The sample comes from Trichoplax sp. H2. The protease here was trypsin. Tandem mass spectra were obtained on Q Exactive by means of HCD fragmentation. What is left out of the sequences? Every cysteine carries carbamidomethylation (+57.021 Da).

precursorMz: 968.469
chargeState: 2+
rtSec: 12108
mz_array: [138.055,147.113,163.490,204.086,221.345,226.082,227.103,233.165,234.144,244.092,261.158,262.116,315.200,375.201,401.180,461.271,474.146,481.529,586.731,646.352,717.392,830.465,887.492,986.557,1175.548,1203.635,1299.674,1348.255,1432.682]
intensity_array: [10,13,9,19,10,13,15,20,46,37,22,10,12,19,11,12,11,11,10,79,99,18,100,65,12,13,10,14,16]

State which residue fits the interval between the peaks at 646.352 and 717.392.
gap=71.040; residue=alanine (A); residue mass=71.037

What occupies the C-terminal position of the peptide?
Lysine [K].

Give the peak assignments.
y1 147.113
y2 234.144
y4 461.271
y6 646.352
y7 717.392
y8 830.465
y9 887.492
y10 986.557
y14 1432.682
b2 261.158
b3 375.201
y13-H2O 1299.674
a2 233.165
int(NE-H2O) 226.082
int(NE) 244.092
int(FN) 262.116
int(NEDD) 474.146

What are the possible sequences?
LFNEDDSEVGIAGQNLSK
Posterior probability: 0.99

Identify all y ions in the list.
y1, y2, y4, y6, y7, y8, y9, y10 and y14.